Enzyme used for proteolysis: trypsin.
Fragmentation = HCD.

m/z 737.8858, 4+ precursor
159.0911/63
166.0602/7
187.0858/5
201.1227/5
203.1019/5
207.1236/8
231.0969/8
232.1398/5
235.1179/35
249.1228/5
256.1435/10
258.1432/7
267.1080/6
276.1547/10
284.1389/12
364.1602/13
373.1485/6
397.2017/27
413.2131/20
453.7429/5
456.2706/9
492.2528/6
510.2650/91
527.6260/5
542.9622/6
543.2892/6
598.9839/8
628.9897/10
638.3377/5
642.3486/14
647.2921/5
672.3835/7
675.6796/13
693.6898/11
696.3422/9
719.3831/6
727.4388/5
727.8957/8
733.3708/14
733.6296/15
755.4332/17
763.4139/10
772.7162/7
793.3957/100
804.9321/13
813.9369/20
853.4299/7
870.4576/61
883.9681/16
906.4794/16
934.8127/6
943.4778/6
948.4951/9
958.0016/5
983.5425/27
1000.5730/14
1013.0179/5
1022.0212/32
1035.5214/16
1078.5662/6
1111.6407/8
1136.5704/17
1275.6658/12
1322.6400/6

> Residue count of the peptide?
It has 24 residues.

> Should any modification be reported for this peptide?
No modification to report.

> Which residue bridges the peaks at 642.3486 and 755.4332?
With a residue mass of 113.0841, leucine or isoleucine (L/I) matches the gap of 113.0846.

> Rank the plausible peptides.
#1 RLWWLDLKSGAQATWTELPWPHEK | very strong

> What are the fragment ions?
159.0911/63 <imm. W>
166.0602/7 <?>
187.0858/5 <?>
201.1227/5 <?>
203.1019/5 <int(TE-CO)>
207.1236/8 <int(PH-CO)>
231.0969/8 <int(TE)>
232.1398/5 <?>
235.1179/35 <int(PH)>
249.1228/5 <?>
256.1435/10 <int(PW-CO)>
258.1432/7 <y2-H2O>
267.1080/6 <int(HE)>
276.1547/10 <y2>
284.1389/12 <int(PW)>
364.1602/13 <int(PHE)>
373.1485/6 <?>
397.2017/27 <y6++>
413.2131/20 <y3>
453.7429/5 <y7++>
456.2706/9 <b3>
492.2528/6 <y4-H2O>
510.2650/91 <y4>
527.6260/5 <?>
542.9622/6 <b14+++>
543.2892/6 <?>
598.9839/8 <?>
628.9897/10 <?>
638.3377/5 <?>
642.3486/14 <b4>
647.2921/5 <int(PWPHE)>
672.3835/7 <?>
675.6796/13 <?>
693.6898/11 <y18+++>
696.3422/9 <y5>
719.3831/6 <b18+++>
727.4388/5 <a5>
727.8957/8 <b12++>
733.3708/14 <?>
733.6296/15 <precursor-NH3++++>
755.4332/17 <b5>
763.4139/10 <b13++>
772.7162/7 <?>
793.3957/100 <y6>
804.9321/13 <b14-H2O++>
813.9369/20 <b14++>
853.4299/7 <b6-NH3>
870.4576/61 <b6>
883.9681/16 <?>
906.4794/16 <y7>
934.8127/6 <b23+++>
943.4778/6 <?>
948.4951/9 <b16-H2O++>
958.0016/5 <?>
983.5425/27 <b7>
1000.5730/14 <?>
1013.0179/5 <b17-H2O++>
1022.0212/32 <b17++>
1035.5214/16 <y8>
1078.5662/6 <b18++>
1111.6407/8 <b8>
1136.5704/17 <y9>
1275.6658/12 <?>
1322.6400/6 <y10>

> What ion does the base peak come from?
m/z 793.3957 is due to y6, that is, the last 6 residues (PWPHEK), charge 1+.

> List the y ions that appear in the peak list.
y2, y3, y4, y5, y6, y7, y8, y9, y10 and y18.